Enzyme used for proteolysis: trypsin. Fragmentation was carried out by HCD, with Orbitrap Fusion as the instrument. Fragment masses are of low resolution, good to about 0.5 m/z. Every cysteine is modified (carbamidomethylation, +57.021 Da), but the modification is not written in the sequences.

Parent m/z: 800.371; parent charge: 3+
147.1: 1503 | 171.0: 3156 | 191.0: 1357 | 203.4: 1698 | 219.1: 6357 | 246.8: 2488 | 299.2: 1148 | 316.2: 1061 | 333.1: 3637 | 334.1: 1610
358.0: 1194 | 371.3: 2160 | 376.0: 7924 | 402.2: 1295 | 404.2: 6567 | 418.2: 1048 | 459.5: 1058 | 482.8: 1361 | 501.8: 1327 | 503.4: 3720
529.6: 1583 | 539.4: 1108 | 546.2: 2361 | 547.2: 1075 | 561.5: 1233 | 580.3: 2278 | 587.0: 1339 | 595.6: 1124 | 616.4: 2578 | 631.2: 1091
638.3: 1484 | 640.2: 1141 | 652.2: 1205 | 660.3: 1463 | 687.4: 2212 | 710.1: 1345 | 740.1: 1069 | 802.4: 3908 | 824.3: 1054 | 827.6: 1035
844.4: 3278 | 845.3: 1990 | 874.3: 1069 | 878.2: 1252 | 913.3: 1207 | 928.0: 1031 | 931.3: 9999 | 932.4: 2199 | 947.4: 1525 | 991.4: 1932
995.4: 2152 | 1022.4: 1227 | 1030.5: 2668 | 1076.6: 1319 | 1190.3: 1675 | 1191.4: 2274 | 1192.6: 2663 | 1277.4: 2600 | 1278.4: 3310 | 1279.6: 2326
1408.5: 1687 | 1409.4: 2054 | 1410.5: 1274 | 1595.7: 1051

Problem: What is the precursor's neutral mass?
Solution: Applying (m/z − 1.00728) × 3 yields 2398.091 Da.

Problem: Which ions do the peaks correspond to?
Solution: 147.1 (y1 +K) | 333.1 (y3 +GE) | 404.2 (y4 +A) | 503.4 (y5 +V) | 616.4 (y6 +L) | 687.4 (y7 +A) | 802.4 (y8 +D) | 931.3 (y9 +E) | 1030.5 (y10 +V) | 595.6 (y11^2 +C) | 1277.4 (y12 +S) | 1408.5 (y13 +M) | 376.0 (b3 +DME) | 546.2 (b5 +VA) | 844.4 (b8 +LNA) | 991.4 (b9 +F) | 358.0 (b3-H2O) | 1191.4 (b11-H2O) | 219.1 (a2) | 547.2 (b5 isotope) | 845.3 (b8 isotope) | 932.4 (y9 isotope)

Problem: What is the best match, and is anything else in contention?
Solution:
* DMEVALNAFMSCVEDALVAGEK - confident, 99%

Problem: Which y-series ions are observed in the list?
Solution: y1, y3, y4, y5, y6, y7, y8, y9, y10, y11, y12 and y13.